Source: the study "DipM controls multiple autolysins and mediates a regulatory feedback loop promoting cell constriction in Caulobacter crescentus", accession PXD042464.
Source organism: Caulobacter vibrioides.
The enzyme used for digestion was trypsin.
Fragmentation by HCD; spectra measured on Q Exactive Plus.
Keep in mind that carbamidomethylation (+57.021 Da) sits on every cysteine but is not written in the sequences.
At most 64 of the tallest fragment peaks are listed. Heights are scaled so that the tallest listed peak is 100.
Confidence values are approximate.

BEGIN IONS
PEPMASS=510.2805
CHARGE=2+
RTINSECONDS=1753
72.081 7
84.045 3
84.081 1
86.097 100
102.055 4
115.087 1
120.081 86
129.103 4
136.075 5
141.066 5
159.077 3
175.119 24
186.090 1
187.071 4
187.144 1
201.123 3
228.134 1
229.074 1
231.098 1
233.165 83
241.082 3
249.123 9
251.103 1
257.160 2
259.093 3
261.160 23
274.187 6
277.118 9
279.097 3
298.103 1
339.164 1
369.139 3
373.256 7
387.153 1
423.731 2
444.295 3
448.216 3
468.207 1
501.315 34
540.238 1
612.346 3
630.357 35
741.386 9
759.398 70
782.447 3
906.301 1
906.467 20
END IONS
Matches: {"LFEEGAVVR": "99%"}
Theoretical neutral mass: 1018.5447 Da; Matched intensity: 93%; Bonds covered: 8 of 8; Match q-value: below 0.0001; Protein match: Periplasmic multidrug efflux lipoprotein (CCNA_00851, A0A0H3C5Q7); Protein positions: 82-90; Organism: Caulobacter vibrioides; Precursor neutral mass: 1018.546 Da; Order taken from the database: none
Matched peaks: 175.119 y1, 274.187 y2, 373.256 y3, 444.295 y4, 501.315 y5, 630.357 y6, 759.398 y7, 906.467 y8, 261.160 b2, 257.160 y2-17, 612.346 y6-18, 741.386 y7-18, 233.165 a2, 159.077 int EG-28, 187.071 int EG, 228.134 int GAV, 231.098 int EE-28, 241.082 int EE-18, 249.123 int FE-28, 259.093 int EE, 277.118 int FE, 387.153 int EEGA, 72.081 immonium V, 84.045 immonium E-18, 86.097 immonium L/I, 102.055 immonium E, 120.081 immonium F